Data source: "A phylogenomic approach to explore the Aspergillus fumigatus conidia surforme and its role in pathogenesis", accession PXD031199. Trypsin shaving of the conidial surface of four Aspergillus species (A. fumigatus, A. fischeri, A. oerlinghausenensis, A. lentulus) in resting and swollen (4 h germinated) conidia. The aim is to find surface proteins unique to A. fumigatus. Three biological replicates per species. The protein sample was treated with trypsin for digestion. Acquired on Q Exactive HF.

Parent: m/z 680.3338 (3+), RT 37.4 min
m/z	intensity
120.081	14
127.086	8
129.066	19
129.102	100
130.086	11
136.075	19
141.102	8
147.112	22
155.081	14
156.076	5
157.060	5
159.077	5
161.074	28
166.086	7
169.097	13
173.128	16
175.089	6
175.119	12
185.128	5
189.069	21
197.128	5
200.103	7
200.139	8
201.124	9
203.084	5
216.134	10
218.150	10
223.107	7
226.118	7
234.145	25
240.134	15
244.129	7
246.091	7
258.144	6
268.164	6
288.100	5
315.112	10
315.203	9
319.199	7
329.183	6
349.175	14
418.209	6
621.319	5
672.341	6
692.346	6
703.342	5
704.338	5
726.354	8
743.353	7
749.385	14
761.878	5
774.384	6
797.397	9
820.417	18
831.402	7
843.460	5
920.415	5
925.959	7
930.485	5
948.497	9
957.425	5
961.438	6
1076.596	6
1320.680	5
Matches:
1) GMGSIAAMEDKKAGAGSKDSK | 0.99
Mods: none | Molecular formula: C82H143N25O31S2 | Calculated monoisotopic mass: 2037.9823 Da | Backbone bonds with an ion: 15 of 20 | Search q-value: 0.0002
Peaks accounted for:
ion	m/z
y1-18	129.10
a2	161.07
y2	234.15
y1	147.11
b2	189.07
y9	820.42
GSI-18 internal	240.13
y8	749.39
y3	349.18
y1-17	130.09
b4-18	315.11
y2-18	216.13
y10	948.50
y16^2	797.40
y14^2	726.35
y3-18^2	166.09
b3	246.09
AGA internal	200.10
y19^2	925.96
GSIA internal	329.18
y11	1076.60
GSI internal	258.14
y7	692.35
y3^2	175.09
y10-18	930.49
y6	621.32
y13	1320.68
y15^2	761.88